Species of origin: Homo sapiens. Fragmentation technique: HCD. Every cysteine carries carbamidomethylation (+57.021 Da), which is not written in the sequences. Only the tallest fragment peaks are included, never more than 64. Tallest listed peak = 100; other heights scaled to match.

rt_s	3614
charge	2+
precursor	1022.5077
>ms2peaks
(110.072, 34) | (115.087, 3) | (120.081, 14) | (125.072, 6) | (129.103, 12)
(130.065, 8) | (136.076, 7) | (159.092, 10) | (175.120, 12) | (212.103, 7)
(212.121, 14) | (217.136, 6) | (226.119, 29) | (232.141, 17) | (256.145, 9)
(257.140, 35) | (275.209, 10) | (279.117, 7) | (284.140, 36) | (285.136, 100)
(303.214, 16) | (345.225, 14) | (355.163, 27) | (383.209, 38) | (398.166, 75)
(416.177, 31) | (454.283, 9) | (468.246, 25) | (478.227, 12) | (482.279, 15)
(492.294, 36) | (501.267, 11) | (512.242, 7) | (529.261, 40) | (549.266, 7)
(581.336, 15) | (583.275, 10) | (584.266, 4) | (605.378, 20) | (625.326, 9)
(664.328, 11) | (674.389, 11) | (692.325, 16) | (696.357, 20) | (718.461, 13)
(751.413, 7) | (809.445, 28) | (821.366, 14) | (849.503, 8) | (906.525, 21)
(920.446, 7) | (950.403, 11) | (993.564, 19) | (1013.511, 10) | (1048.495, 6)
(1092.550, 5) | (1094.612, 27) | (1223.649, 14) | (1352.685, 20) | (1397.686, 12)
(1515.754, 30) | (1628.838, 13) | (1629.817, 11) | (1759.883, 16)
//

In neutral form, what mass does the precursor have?
Result 2043.001 Da; calc: (m/z − 1.00728) × 2.

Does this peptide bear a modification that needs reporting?
No, none to report.

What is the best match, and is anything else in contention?
HFMIYEETSGMLLFLGR
Estimated confidence: near certain

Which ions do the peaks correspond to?
Imm-H at 110.072, Imm-F at 120.081, Imm-Y at 136.076, y1 at 175.120, y2 at 232.141, a2 at 257.140, int FM at 279.117, b2 at 285.136, y3 at 345.225, b3-H2O at 398.166, b3 at 416.177, y4 at 492.294, a4 at 501.267, b4 at 529.261, y5 at 605.378, a5 at 664.328, b5 at 692.325, y6 at 718.461, b6 at 821.366, y7 at 849.503, y8 at 906.525, b7 at 950.403, y9 at 993.564, p-H2O++ at 1013.511, y10 at 1094.612, y11 at 1223.649, y12 at 1352.685, y13 at 1515.754, y14 at 1628.838, y15 at 1759.883